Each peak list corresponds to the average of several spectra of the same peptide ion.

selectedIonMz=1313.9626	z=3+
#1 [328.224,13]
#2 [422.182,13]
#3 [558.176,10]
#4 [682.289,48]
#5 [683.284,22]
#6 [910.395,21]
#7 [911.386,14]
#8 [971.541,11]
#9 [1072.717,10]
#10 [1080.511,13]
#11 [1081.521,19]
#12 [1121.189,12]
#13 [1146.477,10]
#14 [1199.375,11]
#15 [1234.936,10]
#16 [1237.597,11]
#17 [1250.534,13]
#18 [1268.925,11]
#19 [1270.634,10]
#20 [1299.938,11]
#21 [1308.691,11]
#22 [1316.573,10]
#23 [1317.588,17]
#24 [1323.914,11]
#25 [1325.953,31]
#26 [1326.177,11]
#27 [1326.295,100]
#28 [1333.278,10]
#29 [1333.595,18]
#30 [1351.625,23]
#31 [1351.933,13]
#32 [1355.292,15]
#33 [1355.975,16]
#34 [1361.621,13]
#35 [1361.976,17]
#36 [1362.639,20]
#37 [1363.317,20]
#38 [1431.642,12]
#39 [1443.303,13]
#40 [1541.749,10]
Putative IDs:
1. LITPEGEVELQVPDDVYILDYAEEEGIDLPYSC(cam)R, 60%
2. none of these, 40%
Identified fragments:
328.22	b3
422.18	y3
682.29	y5
683.28	y5+i
910.40	y7
911.39	y7+i
1080.51	y9
1308.69	b12
1316.57	y22²⁺

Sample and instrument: Sample origin: Zea mays. MS/MS fragmentation: CID.